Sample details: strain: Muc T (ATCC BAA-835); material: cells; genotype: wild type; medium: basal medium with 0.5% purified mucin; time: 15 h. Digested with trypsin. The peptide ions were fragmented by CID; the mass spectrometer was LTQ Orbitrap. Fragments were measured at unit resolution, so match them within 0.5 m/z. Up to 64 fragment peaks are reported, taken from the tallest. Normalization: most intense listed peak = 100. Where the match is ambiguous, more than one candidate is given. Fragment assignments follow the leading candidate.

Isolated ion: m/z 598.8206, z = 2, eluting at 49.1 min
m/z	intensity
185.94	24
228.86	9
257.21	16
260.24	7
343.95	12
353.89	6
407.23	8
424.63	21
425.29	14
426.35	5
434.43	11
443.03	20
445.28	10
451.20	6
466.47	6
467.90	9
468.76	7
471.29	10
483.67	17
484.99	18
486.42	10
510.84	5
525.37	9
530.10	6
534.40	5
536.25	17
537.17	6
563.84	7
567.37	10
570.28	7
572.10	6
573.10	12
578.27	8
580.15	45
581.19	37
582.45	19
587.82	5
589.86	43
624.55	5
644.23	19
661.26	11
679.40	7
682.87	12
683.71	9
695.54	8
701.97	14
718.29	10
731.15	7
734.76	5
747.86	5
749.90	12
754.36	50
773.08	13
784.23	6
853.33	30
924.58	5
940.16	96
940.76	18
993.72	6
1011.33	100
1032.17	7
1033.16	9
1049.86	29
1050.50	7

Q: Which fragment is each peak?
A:
- y2+ +LK, 260.24
- y3+ +F, 407.23
- y4+ +E, 536.25
- y6+ +FA, 754.36
- y7+ +V, 853.33
- y8+ +S, 940.16
- y9+ +A, 1011.33
- b2+ +NA, 185.94
- b3+ +A, 257.21
- b4+ +S, 343.95
- b5+ +V, 443.03
- b7+ +FA, 661.26
- b10+ +EFL, 1050.50
- b6-H2O+, 572.10
- b6-NH3+, 573.10
- b7-NH3+, 644.23
- b8-NH3+, 773.08
- a3+, 228.86
- p-H2O++, 589.86
- y4+ iso1, 537.17

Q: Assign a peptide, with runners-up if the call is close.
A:
* NAASVFAEFLK	0.99

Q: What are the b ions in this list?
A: b2, b3, b4, b5, b7 and b10.

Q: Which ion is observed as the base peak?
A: m/z 1011.33 is y9+: the last 9 residues (ASVFAEFLK), charge 1+.

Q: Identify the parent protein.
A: Rad50/SbcC-type AAA domain-containing protein (Amuc_0328, B2UMW2), residues 598 to 608.

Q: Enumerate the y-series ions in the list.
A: y2, y3, y4, y6, y7, y8 and y9.